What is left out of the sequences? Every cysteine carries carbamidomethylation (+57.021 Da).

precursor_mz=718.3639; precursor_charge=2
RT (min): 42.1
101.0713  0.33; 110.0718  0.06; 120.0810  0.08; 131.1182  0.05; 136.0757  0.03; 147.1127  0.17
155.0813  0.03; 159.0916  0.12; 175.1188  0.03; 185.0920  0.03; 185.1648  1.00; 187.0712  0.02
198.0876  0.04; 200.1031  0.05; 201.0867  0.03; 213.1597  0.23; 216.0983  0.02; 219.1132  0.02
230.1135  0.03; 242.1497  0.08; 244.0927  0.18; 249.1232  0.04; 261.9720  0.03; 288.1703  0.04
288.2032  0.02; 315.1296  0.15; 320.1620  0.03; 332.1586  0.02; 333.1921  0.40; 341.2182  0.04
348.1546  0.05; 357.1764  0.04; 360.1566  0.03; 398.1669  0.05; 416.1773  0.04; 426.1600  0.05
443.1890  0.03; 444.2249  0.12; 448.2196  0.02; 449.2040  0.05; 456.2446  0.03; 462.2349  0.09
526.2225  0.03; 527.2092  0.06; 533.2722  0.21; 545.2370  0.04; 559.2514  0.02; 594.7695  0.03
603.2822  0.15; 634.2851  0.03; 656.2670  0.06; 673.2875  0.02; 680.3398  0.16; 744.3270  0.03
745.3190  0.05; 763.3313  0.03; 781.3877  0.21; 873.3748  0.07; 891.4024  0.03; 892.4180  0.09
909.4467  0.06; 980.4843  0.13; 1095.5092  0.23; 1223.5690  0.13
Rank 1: VIQDAQTFAEWK - 99%
Mods: none
Chemical formula: C66H98N16O20
Theoretical neutral mass: 1434.7143 Da
Intensity explained: 83%
Cleavages seen: 10 of 11
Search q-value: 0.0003
Organism: Canis lupus
Measured neutral mass: 1434.713 Da
Residues the ladder does not order: V1-I2
Peak labels:
101.0713  0.33 "immonium Q"; 110.0718  0.06 "none"; 120.0810  0.08 "immonium F"; 131.1182  0.05 "none"; 136.0757  0.03 "none"; 147.1127  0.17 "y1"
155.0813  0.03 "none"; 159.0916  0.12 "immonium W"; 175.1188  0.03 "none"; 185.0920  0.03 "none"; 185.1648  1.00 "a2"; 187.0712  0.02 "DA internal"
198.0876  0.04 "none"; 200.1031  0.05 "AQ internal"; 201.0867  0.03 "AE internal"; 213.1597  0.23 "b2"; 216.0983  0.02 "QD-CO internal"; 219.1132  0.02 "FA internal"
230.1135  0.03 "QT internal"; 242.1497  0.08 "IQ internal"; 244.0927  0.18 "QD internal"; 249.1232  0.04 "TF internal"; 261.9720  0.03 "none"; 288.1703  0.04 "none"
288.2032  0.02 "none"; 315.1296  0.15 "QDA internal"; 320.1620  0.03 "TFA internal"; 332.1586  0.02 "none"; 333.1921  0.40 "y2"; 341.2182  0.04 "b3"
348.1546  0.05 "FAE internal"; 357.1764  0.04 "IQD internal"; 360.1566  0.03 "none"; 398.1669  0.05 "none"; 416.1773  0.04 "DAQT internal"; 426.1600  0.05 "none"
443.1890  0.03 "QDAQ internal"; 444.2249  0.12 "y3-H2O"; 448.2196  0.02 "AQTF internal"; 449.2040  0.05 "TFAE internal"; 456.2446  0.03 "b4"; 462.2349  0.09 "y3"
526.2225  0.03 "none"; 527.2092  0.06 "none"; 533.2722  0.21 "y4"; 545.2370  0.04 "none"; 559.2514  0.02 "none"; 594.7695  0.03 "none"
603.2822  0.15 "y10-H2O^2"; 634.2851  0.03 "none"; 656.2670  0.06 "none"; 673.2875  0.02 "none"; 680.3398  0.16 "y5"; 744.3270  0.03 "none"
745.3190  0.05 "none"; 763.3313  0.03 "none"; 781.3877  0.21 "y6"; 873.3748  0.07 "none"; 891.4024  0.03 "none"; 892.4180  0.09 "y7-NH3"
909.4467  0.06 "y7"; 980.4843  0.13 "y8"; 1095.5092  0.23 "y9"; 1223.5690  0.13 "y10"

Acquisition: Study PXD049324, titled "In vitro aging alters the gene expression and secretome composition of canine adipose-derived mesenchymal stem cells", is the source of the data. Sampled organism(s): Canis lupus familiaris. Sample conditions: strain: adipose-derived mesenchymal stem cells; material: secretome (conditioned culture medium); health: healthy donor; medium: serum-free DMEM low glucose, 48 h; extract: TCA/deoxycholate protein precipitation, trypsin digest. Protease for the digest: trypsin. Acquisition was done on Q Exactive Plus.